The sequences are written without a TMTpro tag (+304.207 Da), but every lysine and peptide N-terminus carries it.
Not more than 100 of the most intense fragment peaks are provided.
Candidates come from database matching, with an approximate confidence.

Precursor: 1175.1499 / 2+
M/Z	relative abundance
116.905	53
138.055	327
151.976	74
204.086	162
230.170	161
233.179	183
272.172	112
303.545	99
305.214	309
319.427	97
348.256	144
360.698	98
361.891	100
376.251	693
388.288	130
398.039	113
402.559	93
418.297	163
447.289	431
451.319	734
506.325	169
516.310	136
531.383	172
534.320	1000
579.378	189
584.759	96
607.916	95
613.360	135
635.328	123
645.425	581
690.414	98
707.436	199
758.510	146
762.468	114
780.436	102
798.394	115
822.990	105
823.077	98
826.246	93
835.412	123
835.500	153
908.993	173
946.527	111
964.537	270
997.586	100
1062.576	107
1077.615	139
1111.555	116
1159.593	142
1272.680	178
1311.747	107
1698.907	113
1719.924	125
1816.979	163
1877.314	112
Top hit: AASPPASASDLIEQQQK (very strong, 99%)
Modifications: only the fixed ones | Calculated mass: 2348.2833 Da | Mass error: +0.8 ppm | Intensity explained: 51% | Protein: Striatin-interacting protein 1 (Strip1, Q8C079) | Residues: 333-349 | Measured neutral mass: 2348.285 Da | Order not fixed by the main ion series: P4-D10
Assigned peaks:
tag ion	305.214
a1+	348.256
b1+	376.251
b2+	447.289
y1+	451.319
a3+	506.325
b3-H2O+	516.310
b3+	534.320
y2+	579.378
b4-H2O+	613.360
y3-NH3+	690.414
y3+	707.436
y4+	835.500
y5-H2O+	946.527
y5+	964.537
y6+	1077.615
b10+	1159.593
b11+	1272.680

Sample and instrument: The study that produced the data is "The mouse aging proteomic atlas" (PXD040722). This sample is of Mus musculus origin. Experimental condition: strain: C57BL/6J; genotype: wild type; mixed in run: ages 6, 15, 24 and 30 months. The protease here was trypsin. Source instrument: Orbitrap Fusion Lumos.